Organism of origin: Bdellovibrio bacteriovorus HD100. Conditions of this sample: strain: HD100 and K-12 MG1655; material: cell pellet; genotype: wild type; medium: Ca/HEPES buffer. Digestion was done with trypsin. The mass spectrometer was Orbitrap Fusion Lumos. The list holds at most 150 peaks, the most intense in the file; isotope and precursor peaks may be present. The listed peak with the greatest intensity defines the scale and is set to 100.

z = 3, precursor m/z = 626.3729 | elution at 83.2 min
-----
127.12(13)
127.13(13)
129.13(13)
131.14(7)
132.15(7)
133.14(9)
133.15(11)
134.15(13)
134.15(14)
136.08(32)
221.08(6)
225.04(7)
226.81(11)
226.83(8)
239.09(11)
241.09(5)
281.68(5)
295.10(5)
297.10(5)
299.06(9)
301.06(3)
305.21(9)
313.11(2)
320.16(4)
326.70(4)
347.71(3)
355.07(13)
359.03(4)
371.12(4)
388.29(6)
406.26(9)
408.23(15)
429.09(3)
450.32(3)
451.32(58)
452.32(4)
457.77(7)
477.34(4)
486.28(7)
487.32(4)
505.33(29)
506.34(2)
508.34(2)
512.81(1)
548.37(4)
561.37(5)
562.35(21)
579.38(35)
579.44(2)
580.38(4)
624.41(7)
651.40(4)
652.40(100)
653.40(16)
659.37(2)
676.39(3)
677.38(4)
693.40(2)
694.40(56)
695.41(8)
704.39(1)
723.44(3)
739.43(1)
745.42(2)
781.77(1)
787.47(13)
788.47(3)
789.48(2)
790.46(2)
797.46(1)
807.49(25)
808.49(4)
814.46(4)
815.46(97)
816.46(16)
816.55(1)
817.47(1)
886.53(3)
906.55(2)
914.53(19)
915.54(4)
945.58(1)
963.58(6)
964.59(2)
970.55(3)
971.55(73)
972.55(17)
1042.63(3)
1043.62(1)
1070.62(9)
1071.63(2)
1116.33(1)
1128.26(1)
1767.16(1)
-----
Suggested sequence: (tmtpro)-TVFYVGVLDQK(tmtpro)
How sure: 0.99
Modified residues: a TMTpro tag on the N-terminus and a TMTpro tag on K11
Elemental formula: C76[13C]14H143N15[15N]4O23
Bonds covered: 10 of 10
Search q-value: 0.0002
Protein's organism: Bdellovibrio bacteriovorus
Ion assignments:
reporter ion 127.12
reporter ion 127.13
reporter ion 129.13
reporter ion 131.14
reporter ion 132.15
reporter ion 133.14
reporter ion 133.15
reporter ion 134.15
reporter ion 134.15
imm Y 136.08
y2-17(2+) 281.68
whole tag 305.21
internal YVG 320.16
y3(2+) 347.71
b1 406.26
y1 451.32
y1+i 452.32
a2 477.34
b2-18 487.32
b2 505.33
b2+i 506.34
y2-18 561.37
y2-17 562.35
y2 579.38
y2+i 580.38
a3 624.41
b3 652.40
b3+i 653.40
y3-18 676.39
y3-17 677.38
y3 694.40
y3+i 695.41
a4 787.47
a4+i 788.47
y4-18 789.48
y4-17 790.46
b4-18 797.46
y4 807.49
y4+i 808.49
b4 815.46
b4+i 816.46
b4+2i 817.47
a5 886.53
y5 906.55
b5 914.53
b5+i 915.54
y6 963.58
y6+i 964.59
b6 971.55
b6+i 972.55
a7 1042.63
a7+i 1043.62
b7 1070.62
b7+i 1071.63